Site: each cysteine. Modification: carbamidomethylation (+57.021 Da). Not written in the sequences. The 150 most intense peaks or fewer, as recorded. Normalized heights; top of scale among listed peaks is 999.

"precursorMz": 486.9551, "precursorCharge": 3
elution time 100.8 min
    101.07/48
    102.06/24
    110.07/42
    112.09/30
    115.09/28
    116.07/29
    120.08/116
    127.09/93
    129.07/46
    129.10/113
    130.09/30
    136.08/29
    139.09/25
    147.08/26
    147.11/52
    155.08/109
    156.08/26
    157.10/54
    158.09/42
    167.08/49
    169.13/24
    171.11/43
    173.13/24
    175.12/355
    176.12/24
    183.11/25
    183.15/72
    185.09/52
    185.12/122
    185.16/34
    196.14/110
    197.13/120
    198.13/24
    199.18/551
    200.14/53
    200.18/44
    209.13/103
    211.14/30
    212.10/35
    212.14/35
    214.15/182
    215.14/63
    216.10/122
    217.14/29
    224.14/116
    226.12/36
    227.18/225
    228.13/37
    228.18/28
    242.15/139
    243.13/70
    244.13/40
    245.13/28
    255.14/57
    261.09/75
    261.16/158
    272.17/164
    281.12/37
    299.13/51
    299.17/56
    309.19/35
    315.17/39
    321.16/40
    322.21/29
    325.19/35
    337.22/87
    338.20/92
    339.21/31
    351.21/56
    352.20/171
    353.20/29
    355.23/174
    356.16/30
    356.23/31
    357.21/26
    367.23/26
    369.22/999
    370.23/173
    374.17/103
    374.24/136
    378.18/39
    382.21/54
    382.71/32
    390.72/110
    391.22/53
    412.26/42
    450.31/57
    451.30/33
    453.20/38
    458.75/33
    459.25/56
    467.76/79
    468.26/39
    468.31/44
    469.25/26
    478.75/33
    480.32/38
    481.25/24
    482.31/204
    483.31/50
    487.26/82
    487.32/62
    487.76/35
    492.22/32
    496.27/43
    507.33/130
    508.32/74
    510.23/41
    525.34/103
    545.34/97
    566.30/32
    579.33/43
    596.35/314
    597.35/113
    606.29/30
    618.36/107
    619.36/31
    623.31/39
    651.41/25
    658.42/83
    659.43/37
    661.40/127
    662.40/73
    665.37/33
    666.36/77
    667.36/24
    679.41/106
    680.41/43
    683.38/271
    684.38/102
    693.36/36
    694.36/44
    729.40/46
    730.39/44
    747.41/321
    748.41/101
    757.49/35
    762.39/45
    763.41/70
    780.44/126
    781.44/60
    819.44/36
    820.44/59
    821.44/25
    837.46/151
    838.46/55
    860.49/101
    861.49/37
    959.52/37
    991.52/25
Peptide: QLLLGPGPSNLPPR
Match probability: 0.99
Competing matches: -
Mods: none
Elemental formula: C66H111N19O18
Theoretical neutral mass: 1457.8354 Da
Explained intensity: 66%
Fragment annotation: a1 at 101.07, immonium R-17 at 112.09, int. GP-28 at 127.09, int. GP at 155.08, int. PS-28 at 157.10, y1-17 at 158.09, int. PS-18 at 167.08, int. LG at 171.11, y1 at 175.12, y1 isotope at 176.12, int. LP-28 at 183.15, int. PS at 185.09, y3(2+) at 185.12, int. LL-28 at 199.18, int. NL-28 at 200.14, int. LL-28 isotope at 200.18, int. LP at 211.14, int. GPG at 212.10, a2 at 214.15, b2-18 at 224.14, int. LL at 227.18, int. NL at 228.13, int. LL isotope at 228.18, b2 at 242.15, y2-17 at 255.14, y2 at 272.17, int. PSN-18 at 281.12, int. PSN at 299.13, int. SNL at 315.17, int. NLP at 325.19, b3-18 at 337.22, b3-17 at 338.20, b3-17 isotope at 339.21, y3-18 at 351.21, y3-17 at 352.20, y3-17 isotope at 353.20, b3 at 355.23, y3 at 369.22, y3 isotope at 370.23, y7-17(2+) at 382.21, y7-17(2+) isotope at 382.71, y7(2+) at 390.72, y7(2+) isotope at 391.22, b4-18 at 450.31, y9-18(2+) at 458.75, y9-17(2+) at 459.25, y9(2+) at 467.76, y9(2+) isotope at 468.26, b4 at 468.31, y4 at 482.31, y4 isotope at 483.31, y10(2+) at 496.27, b5-18 at 507.33, b5-17 at 508.32, b5 at 525.34, y5-17 at 579.33, y5 at 596.35, y5 isotope at 597.35, a7 at 651.41, b7-18 at 661.40, b7-18 isotope at 662.40, y6-18 at 665.37, y6-17 at 666.36, y6-17 isotope at 667.36, b7 at 679.41, b7 isotope at 680.41, y6 at 683.38, y6 isotope at 684.38, y7-17 at 763.41, y7 at 780.44, y7 isotope at 781.44, y8-18 at 819.44, y8-17 at 820.44, y8-17 isotope at 821.44, y8 at 837.46, y8 isotope at 838.46, b10-18 at 959.52

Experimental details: The analysed material came from Homo sapiens. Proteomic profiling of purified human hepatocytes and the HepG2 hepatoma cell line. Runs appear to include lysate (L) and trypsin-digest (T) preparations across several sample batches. Conditions of this sample: method: Q Exactive, LC-MS/MS. Fragmentation used: HCD.